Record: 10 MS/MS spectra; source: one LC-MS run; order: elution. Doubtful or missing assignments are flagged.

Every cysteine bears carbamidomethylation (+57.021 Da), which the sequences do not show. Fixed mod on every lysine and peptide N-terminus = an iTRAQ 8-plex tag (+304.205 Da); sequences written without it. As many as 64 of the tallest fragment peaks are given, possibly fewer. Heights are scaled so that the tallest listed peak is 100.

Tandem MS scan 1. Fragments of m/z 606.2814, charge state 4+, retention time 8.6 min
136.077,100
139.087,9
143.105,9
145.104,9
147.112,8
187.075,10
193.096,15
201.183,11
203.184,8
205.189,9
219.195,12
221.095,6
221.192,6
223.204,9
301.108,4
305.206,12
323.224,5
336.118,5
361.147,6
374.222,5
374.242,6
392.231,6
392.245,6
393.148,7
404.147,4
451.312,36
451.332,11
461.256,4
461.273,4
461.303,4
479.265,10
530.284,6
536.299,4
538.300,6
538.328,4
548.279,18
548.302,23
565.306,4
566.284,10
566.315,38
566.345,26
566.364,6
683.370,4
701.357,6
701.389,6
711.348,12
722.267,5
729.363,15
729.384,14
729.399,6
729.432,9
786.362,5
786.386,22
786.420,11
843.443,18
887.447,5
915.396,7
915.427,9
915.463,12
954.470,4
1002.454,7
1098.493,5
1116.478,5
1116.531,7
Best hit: SSSYGESGGYGDQGGYDK [99%]
Bond coverage: 11 of 17 | Source protein: Abscisic stress-ripening protein (Ahy_B09g099345, A0A444XUG3) | Protein's organism: Arachis hypogaea | Residues the ladder does not order: S3-Y4, G8-Q13
Assigned peaks:
136.077,100 Imm-Y
139.087,9 ?
143.105,9 ?
145.104,9 ?
147.112,8 ?
187.075,10 ?
193.096,15 ?
201.183,11 ?
203.184,8 ?
205.189,9 ?
219.195,12 ?
221.095,6 ?
221.192,6 ?
223.204,9 ?
301.108,4 internal GDQ
305.206,12 ?
323.224,5 ?
336.118,5 internal YGD
361.147,6 ?
374.222,5 ?
374.242,6 ?
392.231,6 ?
392.245,6 b1
393.148,7 ?
404.147,4 ?
451.312,36 y1
451.332,11 ?
461.256,4 b2-18
461.273,4 ?
461.303,4 ?
479.265,10 b2
530.284,6 ?
536.299,4 ?
538.300,6 a3
538.328,4 ?
548.279,18 ?
548.302,23 b3-18
565.306,4 ?
566.284,10 ?
566.315,38 ?
566.345,26 y2
566.364,6 ?
683.370,4 ?
701.357,6 ?
701.389,6 ?
711.348,12 b4-18
722.267,5 ?
729.363,15 b4
729.384,14 ?
729.399,6 y3
729.432,9 ?
786.362,5 ?
786.386,22 b5
786.420,11 y4
843.443,18 y5
887.447,5 ?
915.396,7 ?
915.427,9 b6
915.463,12 ?
954.470,4 y6-17
1002.454,7 b7
1098.493,5 b9-18
1116.478,5 ?
1116.531,7 ?

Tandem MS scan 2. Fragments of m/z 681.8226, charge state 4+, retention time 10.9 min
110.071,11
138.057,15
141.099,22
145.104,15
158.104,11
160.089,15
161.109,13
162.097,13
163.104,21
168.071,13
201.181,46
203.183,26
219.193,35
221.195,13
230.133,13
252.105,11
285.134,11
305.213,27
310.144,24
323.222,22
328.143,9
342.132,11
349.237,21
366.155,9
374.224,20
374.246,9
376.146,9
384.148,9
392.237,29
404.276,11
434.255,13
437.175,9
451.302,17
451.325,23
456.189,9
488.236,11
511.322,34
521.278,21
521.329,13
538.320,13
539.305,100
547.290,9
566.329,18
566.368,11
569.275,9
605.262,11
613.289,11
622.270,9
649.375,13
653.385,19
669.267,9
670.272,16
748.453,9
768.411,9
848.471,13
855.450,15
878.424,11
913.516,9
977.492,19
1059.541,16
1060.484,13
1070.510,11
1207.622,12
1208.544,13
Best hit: SFPPDETEVSSSSASGSN[+0.9840]SDK [75%]
Assigned peaks:
110.071,11 ?
138.057,15 ?
141.099,22 ?
145.104,15 ?
158.104,11 ?
160.089,15 ?
161.109,13 ?
162.097,13 ?
163.104,21 ?
168.071,13 ?
201.181,46 ?
203.183,26 ?
219.193,35 ?
221.195,13 ?
230.133,13 ?
252.105,11 ?
285.134,11 ?
305.213,27 whole tag
310.144,24 internal PPD
323.222,22 ?
328.143,9 ?
342.132,11 internal PDE
349.237,21 ?
366.155,9 ?
374.224,20 ?
374.246,9 ?
376.146,9 ?
384.148,9 ?
392.237,29 ?
404.276,11 ?
434.255,13 ?
437.175,9 ?
451.302,17 ?
451.325,23 y1
456.189,9 ?
488.236,11 ?
511.322,34 a2
521.278,21 ?
521.329,13 ?
538.320,13 ?
539.305,100 b2
547.290,9 ?
566.329,18 ?
566.368,11 ?
569.275,9 ?
605.262,11 ?
613.289,11 ?
622.270,9 ?
649.375,13 ?
653.385,19 y3
669.267,9 ?
670.272,16 ?
748.453,9 ?
768.411,9 y4
848.471,13 ?
855.450,15 y5
878.424,11 ?
913.516,9 ?
977.492,19 b6
1059.541,16 ?
1060.484,13 ?
1070.510,11 y8
1207.622,12 ?
1208.544,13 ?

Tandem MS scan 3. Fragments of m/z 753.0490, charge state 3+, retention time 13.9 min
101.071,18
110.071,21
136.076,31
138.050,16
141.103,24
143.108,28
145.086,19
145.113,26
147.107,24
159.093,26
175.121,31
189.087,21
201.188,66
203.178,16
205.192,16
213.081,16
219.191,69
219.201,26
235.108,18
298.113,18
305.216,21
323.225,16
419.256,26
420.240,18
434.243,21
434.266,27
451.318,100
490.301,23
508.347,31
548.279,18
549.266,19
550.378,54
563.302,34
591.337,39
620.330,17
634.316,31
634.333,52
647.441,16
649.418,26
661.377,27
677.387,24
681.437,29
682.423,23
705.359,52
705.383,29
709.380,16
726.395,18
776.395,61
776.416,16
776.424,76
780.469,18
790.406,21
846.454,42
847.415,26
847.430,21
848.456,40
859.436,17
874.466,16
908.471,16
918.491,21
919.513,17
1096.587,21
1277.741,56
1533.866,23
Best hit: EEAAAAAQDGN[+0.9840]GSVMVK [85%]
Bond coverage: 11 of 16 | Residues the ladder does not order: E1-E2, Q8-D9, G10-G12, S13-V14
Assigned peaks:
101.071,18 Imm-Q
110.071,21 ?
136.076,31 ?
138.050,16 ?
141.103,24 ?
143.108,28 ?
145.086,19 ?
145.113,26 ?
147.107,24 ?
159.093,26 ?
175.121,31 ?
189.087,21 ?
201.188,66 ?
203.178,16 ?
205.192,16 ?
213.081,16 ?
219.191,69 ?
219.201,26 ?
235.108,18 ?
298.113,18 ?
305.216,21 ?
323.225,16 ?
419.256,26 ?
420.240,18 ?
434.243,21 ?
434.266,27 y5^2
451.318,100 y1
490.301,23 ?
508.347,31 ?
548.279,18 ?
549.266,19 ?
550.378,54 y2
563.302,34 b2
591.337,39 ?
620.330,17 ?
634.316,31 ?
634.333,52 b3
647.441,16 ?
649.418,26 ?
661.377,27 ?
677.387,24 ?
681.437,29 y3
682.423,23 ?
705.359,52 ?
705.383,29 b4
709.380,16 ?
726.395,18 ?
776.395,61 ?
776.416,16 b5
776.424,76 ?
780.469,18 ?
790.406,21 ?
846.454,42 ?
847.415,26 ?
847.430,21 b6
848.456,40 ?
859.436,17 ?
874.466,16 ?
908.471,16 ?
918.491,21 b7
919.513,17 ?
1096.587,21 y8
1277.741,56 ?
1533.866,23 ?

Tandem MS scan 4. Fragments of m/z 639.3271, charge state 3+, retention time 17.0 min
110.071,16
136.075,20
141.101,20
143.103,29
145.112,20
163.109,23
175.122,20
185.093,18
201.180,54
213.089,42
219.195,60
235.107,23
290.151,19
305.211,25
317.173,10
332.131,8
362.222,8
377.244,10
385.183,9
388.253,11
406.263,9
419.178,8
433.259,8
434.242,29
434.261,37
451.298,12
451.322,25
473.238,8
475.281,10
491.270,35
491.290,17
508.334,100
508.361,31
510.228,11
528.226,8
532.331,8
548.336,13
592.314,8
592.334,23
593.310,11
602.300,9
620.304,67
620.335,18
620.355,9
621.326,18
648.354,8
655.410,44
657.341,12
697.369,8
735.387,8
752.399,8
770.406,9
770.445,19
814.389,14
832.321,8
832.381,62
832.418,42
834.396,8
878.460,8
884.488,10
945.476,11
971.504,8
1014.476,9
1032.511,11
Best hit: EGEPDLSNN[+0.9840]FGK [90%]; EGEPDLSN[+0.9840]NFGK [10%]
Bond coverage: 8 of 11 | Residues the ladder does not order: E3-L6
Assigned peaks, taking the likeliest candidate:
110.071,16 ?
136.075,20 ?
141.101,20 ?
143.103,29 ?
145.112,20 ?
163.109,23 ?
175.122,20 ?
185.093,18 ?
201.180,54 ?
213.089,42 ?
219.195,60 ?
235.107,23 ?
290.151,19 ?
305.211,25 whole tag
317.173,10 ?
332.131,8 ?
362.222,8 ?
377.244,10 ?
385.183,9 ?
388.253,11 ?
406.263,9 a1
419.178,8 ?
433.259,8 ?
434.242,29 ?
434.261,37 b1
451.298,12 ?
451.322,25 y1
473.238,8 ?
475.281,10 ?
491.270,35 b2
491.290,17 ?
508.334,100 y2
508.361,31 ?
510.228,11 ?
528.226,8 ?
532.331,8 ?
548.336,13 ?
592.314,8 ?
592.334,23 a3
593.310,11 ?
602.300,9 b3-18
620.304,67 ?
620.335,18 ?
620.355,9 ?
621.326,18 ?
648.354,8 ?
655.410,44 y3
657.341,12 ?
697.369,8 ?
735.387,8 ?
752.399,8 ?
770.406,9 ?
770.445,19 y4
814.389,14 b5-18
832.321,8 ?
832.381,62 ?
832.418,42 ?
834.396,8 ?
878.460,8 ?
884.488,10 y5
945.476,11 b6
971.504,8 y6
1014.476,9 ?
1032.511,11 b7

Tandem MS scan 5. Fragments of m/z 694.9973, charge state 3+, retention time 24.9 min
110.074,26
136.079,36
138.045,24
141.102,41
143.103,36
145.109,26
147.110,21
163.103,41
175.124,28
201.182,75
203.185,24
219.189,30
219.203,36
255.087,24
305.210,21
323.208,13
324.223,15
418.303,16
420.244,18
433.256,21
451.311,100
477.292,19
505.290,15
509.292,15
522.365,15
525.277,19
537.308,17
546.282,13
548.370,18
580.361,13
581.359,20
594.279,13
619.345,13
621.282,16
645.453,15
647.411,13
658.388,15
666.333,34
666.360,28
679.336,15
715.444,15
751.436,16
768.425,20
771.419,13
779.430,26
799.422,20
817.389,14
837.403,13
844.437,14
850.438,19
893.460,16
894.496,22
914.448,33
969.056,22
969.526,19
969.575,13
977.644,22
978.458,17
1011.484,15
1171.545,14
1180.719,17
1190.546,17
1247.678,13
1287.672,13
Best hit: no reliable match

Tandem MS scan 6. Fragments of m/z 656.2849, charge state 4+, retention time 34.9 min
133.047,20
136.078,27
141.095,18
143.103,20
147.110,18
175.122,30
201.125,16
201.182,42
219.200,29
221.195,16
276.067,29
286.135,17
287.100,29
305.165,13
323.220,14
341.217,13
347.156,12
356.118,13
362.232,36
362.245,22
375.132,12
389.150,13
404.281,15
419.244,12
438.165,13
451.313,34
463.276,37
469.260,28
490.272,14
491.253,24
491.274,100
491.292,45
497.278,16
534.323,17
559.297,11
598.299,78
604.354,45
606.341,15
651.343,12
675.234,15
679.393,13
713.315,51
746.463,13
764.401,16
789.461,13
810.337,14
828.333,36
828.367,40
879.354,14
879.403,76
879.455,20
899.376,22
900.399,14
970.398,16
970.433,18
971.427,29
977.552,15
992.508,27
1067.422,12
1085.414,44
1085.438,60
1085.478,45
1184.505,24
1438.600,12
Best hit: GEICDIN[+0.9840]GNCVDAADDEFFR [50%]; GEICDINGNCVDAADDEFFR via the M+1 peak [25%]; GEICDINGN[+0.9840]CVDAADDEFFR [10%]
Assigned peaks, taking the likeliest candidate:
133.047,20 ?
136.078,27 ?
141.095,18 ?
143.103,20 ?
147.110,18 ?
175.122,30 y1
201.125,16 ?
201.182,42 ?
219.200,29 ?
221.195,16 ?
276.067,29 ?
286.135,17 ?
287.100,29 ?
305.165,13 y2-17
323.220,14 ?
341.217,13 ?
347.156,12 ?
356.118,13 ?
362.232,36 b1
362.245,22 ?
375.132,12 internal CVD
389.150,13 internal ICD
404.281,15 ?
419.244,12 ?
438.165,13 ?
451.313,34 ?
463.276,37 a2
469.260,28 y3
490.272,14 ?
491.253,24 ?
491.274,100 b2
491.292,45 ?
497.278,16 ?
534.323,17 ?
559.297,11 ?
598.299,78 y4
604.354,45 b3
606.341,15 ?
651.343,12 ?
675.234,15 ?
679.393,13 ?
713.315,51 y5
746.463,13 ?
764.401,16 b4
789.461,13 ?
810.337,14 y6-18
828.333,36 ?
828.367,40 y6
879.354,14 ?
879.403,76 b5
879.455,20 ?
899.376,22 y7
900.399,14 ?
970.398,16 ?
970.433,18 y8
971.427,29 ?
977.552,15 ?
992.508,27 b6
1067.422,12 y9-18
1085.414,44 ?
1085.438,60 y9
1085.478,45 ?
1184.505,24 y10
1438.600,12 b10

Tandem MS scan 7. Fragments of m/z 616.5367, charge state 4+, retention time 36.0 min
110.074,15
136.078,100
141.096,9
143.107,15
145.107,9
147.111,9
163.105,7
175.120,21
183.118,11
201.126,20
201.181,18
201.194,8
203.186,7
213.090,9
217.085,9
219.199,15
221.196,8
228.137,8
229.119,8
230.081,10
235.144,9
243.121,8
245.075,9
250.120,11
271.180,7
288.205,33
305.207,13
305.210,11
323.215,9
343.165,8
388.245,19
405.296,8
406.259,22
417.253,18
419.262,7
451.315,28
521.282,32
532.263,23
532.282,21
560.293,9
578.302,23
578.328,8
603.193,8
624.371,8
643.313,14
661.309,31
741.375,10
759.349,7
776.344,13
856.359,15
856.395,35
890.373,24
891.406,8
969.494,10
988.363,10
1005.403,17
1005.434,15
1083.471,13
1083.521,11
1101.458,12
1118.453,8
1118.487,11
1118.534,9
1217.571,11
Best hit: TN[+0.9840]GYDINYVLDNDEDEIR [99%]
Bond coverage: 17 of 17 | Residues the ladder does not order: none
Assigned peaks:
110.074,15 ?
136.078,100 Imm-Y
141.096,9 ?
143.107,15 ?
145.107,9 ?
147.111,9 ?
163.105,7 ?
175.120,21 y1
183.118,11 ?
201.126,20 ?
201.181,18 ?
201.194,8 ?
203.186,7 ?
213.090,9 ?
217.085,9 ?
219.199,15 ?
221.196,8 ?
228.137,8 ?
229.119,8 internal DI
230.081,10 ?
235.144,9 ?
243.121,8 ?
245.075,9 internal DE
250.120,11 ?
271.180,7 y2-17
288.205,33 y2
305.207,13 ?
305.210,11 whole tag
323.215,9 ?
343.165,8 ?
388.245,19 ?
405.296,8 ?
406.259,22 b1
417.253,18 y3
419.262,7 ?
451.315,28 ?
521.282,32 b2
532.263,23 y4
532.282,21 ?
560.293,9 b3-18
578.302,23 b3
578.328,8 ?
603.193,8 ?
624.371,8 ?
643.313,14 y5-18
661.309,31 y5
741.375,10 b4
759.349,7 ?
776.344,13 y6
856.359,15 ?
856.395,35 b5
890.373,24 y7
891.406,8 ?
969.494,10 b6
988.363,10 ?
1005.403,17 y8
1005.434,15 ?
1083.471,13 ?
1083.521,11 b7
1101.458,12 y9-17
1118.453,8 ?
1118.487,11 y9
1118.534,9 ?
1217.571,11 y10

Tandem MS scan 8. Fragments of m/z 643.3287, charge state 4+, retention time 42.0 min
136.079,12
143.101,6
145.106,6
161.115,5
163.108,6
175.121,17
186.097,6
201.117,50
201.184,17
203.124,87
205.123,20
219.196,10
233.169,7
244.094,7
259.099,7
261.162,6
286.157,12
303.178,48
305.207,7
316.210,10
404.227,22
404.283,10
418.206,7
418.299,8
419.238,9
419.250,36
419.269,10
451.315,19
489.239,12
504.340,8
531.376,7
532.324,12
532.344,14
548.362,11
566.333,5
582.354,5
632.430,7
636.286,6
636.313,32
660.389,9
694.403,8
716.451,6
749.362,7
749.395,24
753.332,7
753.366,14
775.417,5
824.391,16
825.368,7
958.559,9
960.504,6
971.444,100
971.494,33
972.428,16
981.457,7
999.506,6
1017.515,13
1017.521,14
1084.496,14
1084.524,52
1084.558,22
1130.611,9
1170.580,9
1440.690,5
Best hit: NLQN[+0.9840]GQGLFTSDQILFADQR [95%]
Bond coverage: 13 of 19 | Source protein: Peroxidase (Ahy_A01g003432, A0A445ETI3) | Protein's organism: Arachis hypogaea | Residues the ladder does not order: G5-Q6, F9-I14
Assigned peaks:
136.079,12 ?
143.101,6 ?
145.106,6 ?
161.115,5 ?
163.108,6 ?
175.121,17 y1
186.097,6 ?
201.117,50 ?
201.184,17 ?
203.124,87 ?
205.123,20 ?
219.196,10 ?
233.169,7 ?
244.094,7 ?
259.099,7 ?
261.162,6 ?
286.157,12 ?
303.178,48 y2
305.207,7 ?
316.210,10 ?
404.227,22 ?
404.283,10 ?
418.206,7 y3
418.299,8 ?
419.238,9 ?
419.250,36 b1
419.269,10 ?
451.315,19 ?
489.239,12 y4
504.340,8 a2
531.376,7 ?
532.324,12 ?
532.344,14 b2
548.362,11 ?
566.333,5 ?
582.354,5 ?
632.430,7 ?
636.286,6 ?
636.313,32 y5
660.389,9 b3
694.403,8 ?
716.451,6 ?
749.362,7 ?
749.395,24 y6
753.332,7 ?
753.366,14 ?
775.417,5 b4
824.391,16 ?
825.368,7 ?
958.559,9 ?
960.504,6 b6
971.444,100 ?
971.494,33 ?
972.428,16 ?
981.457,7 ?
999.506,6 b7-18
1017.515,13 ?
1017.521,14 b7
1084.496,14 ?
1084.524,52 ?
1084.558,22 ?
1130.611,9 b8
1170.580,9 ?
1440.690,5 y12

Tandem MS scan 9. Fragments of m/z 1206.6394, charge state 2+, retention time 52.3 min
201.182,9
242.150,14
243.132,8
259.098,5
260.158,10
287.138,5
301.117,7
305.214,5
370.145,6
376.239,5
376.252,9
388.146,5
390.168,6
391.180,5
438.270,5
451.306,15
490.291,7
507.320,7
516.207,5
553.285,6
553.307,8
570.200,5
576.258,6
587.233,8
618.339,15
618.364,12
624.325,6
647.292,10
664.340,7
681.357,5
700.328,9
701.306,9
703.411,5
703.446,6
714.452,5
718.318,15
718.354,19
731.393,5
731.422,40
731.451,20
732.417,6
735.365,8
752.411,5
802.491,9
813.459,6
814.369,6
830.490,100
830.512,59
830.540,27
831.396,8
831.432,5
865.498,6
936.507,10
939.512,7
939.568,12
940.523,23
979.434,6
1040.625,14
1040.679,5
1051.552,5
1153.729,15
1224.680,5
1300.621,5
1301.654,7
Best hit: ANQLVPLLNDAGAIANN[+0.9840]SAQL [75%]; ANQLVPLLNDAGAIAN[+0.9840]NSAQL [5%]
Assigned peaks, taking the likeliest candidate:
201.182,9 ?
242.150,14 y2-18
243.132,8 y2-17
259.098,5 ?
260.158,10 y2
287.138,5 ?
301.117,7 ?
305.214,5 whole tag
370.145,6 ?
376.239,5 ?
376.252,9 b1
388.146,5 internal ANN[+0.9840]S
390.168,6 ?
391.180,5 ?
438.270,5 internal QLVP
451.306,15 ?
490.291,7 b2
507.320,7 ?
516.207,5 ?
553.285,6 ?
553.307,8 ?
570.200,5 ?
576.258,6 ?
587.233,8 ?
618.339,15 ?
618.364,12 ?
624.325,6 ?
647.292,10 y6
664.340,7 ?
681.357,5 ?
700.328,9 y7-18
701.306,9 y7-17
703.411,5 ?
703.446,6 ?
714.452,5 ?
718.318,15 ?
718.354,19 ?
731.393,5 ?
731.422,40 b4
731.451,20 ?
732.417,6 ?
735.365,8 ?
752.411,5 ?
802.491,9 ?
813.459,6 ?
814.369,6 ?
830.490,100 ?
830.512,59 b5
830.540,27 ?
831.396,8 ?
831.432,5 y8
865.498,6 ?
936.507,10 ?
939.512,7 ?
939.568,12 ?
940.523,23 ?
979.434,6 ?
1040.625,14 b7
1040.679,5 ?
1051.552,5 ?
1153.729,15 b8
1224.680,5 ?
1300.621,5 ?
1301.654,7 ?

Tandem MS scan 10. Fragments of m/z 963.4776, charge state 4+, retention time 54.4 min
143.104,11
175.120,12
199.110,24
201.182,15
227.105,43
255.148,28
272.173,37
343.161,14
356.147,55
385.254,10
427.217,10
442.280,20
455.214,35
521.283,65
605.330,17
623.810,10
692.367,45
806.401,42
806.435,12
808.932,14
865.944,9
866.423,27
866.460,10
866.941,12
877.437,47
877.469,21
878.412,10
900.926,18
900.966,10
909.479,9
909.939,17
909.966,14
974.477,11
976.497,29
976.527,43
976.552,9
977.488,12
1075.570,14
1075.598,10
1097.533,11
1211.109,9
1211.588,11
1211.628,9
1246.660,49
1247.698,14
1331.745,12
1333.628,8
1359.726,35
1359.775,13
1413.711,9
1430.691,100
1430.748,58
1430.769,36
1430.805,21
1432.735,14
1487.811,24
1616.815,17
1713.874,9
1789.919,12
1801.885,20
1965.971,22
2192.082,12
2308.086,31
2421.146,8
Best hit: TDSRPSIANLAGEN[+0.9840]SFIDNLPEEVVANSYGLPR [60%]; TDSRPSIANLAGENSFIDN[+0.9840]LPEEVVANSYGLPR [15%]
Assigned peaks, taking the likeliest candidate:
143.104,11 ?
175.120,12 y1
199.110,24 ?
201.182,15 ?
227.105,43 ?
255.148,28 y2-17
272.173,37 y2
343.161,14 internal IDN
356.147,55 internal PEE
385.254,10 y3
427.217,10 ?
442.280,20 y4
455.214,35 internal PEEV
521.283,65 b2
605.330,17 y5
623.810,10 ?
692.367,45 y6
806.401,42 y7
806.435,12 ?
808.932,14 b13^2
865.944,9 ?
866.423,27 ?
866.460,10 b14^2
866.941,12 ?
877.437,47 y8
877.469,21 ?
878.412,10 ?
900.926,18 ?
900.966,10 b15-18^2
909.479,9 ?
909.939,17 ?
909.966,14 b15^2
974.477,11 b16-18^2
976.497,29 ?
976.527,43 y9
976.552,9 ?
977.488,12 ?
1075.570,14 ?
1075.598,10 y10
1097.533,11 b18^2
1211.109,9 b20^2
1211.588,11 ?
1211.628,9 ?
1246.660,49 b9
1247.698,14 ?
1331.745,12 ?
1333.628,8 ?
1359.726,35 ?
1359.775,13 b10
1413.711,9 y13-17
1430.691,100 ?
1430.748,58 y13
1430.769,36 ?
1430.805,21 b11
1432.735,14 ?
1487.811,24 b12
1616.815,17 ?
1713.874,9 b14-18
1789.919,12 ?
1801.885,20 b15-17
1965.971,22 b16
2192.082,12 ?
2308.086,31 ?
2421.146,8 y22

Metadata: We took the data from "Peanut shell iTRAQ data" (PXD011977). The sample originates from Arachis hypogaea. Experimental condition: run type: fraction series; material: shell; extract: high-pH reversed-phase peptide fraction; itraq channels: mixed treatment conditions. Peptides were generated by digestion with trypsin. MS/MS acquired on TripleTOF 5600.